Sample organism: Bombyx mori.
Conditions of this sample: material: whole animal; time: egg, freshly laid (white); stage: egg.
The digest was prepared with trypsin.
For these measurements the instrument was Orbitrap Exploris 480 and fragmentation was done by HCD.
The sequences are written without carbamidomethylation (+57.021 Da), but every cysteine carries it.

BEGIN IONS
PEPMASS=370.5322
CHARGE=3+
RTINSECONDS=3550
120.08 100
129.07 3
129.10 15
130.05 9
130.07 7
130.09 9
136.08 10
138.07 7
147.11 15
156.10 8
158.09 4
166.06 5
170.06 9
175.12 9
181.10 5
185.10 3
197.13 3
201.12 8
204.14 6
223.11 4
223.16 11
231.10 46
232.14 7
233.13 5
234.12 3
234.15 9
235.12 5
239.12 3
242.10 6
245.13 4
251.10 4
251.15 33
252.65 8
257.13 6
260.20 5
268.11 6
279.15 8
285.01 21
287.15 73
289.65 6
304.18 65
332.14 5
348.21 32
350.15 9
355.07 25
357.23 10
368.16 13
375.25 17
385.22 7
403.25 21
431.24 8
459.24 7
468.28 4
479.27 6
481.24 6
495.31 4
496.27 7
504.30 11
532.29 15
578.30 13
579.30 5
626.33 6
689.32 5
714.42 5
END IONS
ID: FRVEPLHPD - almost certain, 99%
PTMs: none
Elemental formula: C51H76N14O14
Monoisotopic mass: 1108.5665 Da
Precursor mass error: +7.4 ppm
Precursor neutral mass: 1108.575 Da
Peak identities:
- 120.08: immonium F
- 223.16: internal LH-CO
- 231.10: y2
- 235.12: internal HP
- 251.15: internal LH
- 287.15: b2-NH3
- 289.65: y5(2+)
- 304.18: b2
- 348.21: internal PLH
- 350.15: y3-H2O
- 368.16: y3
- 375.25: a3
- 385.22: internal RVE
- 403.25: b3
- 431.24: b7-H2O(2+)
- 481.24: y4
- 504.30: a4
- 532.29: b4
- 578.30: y5
- 689.32: y6-H2O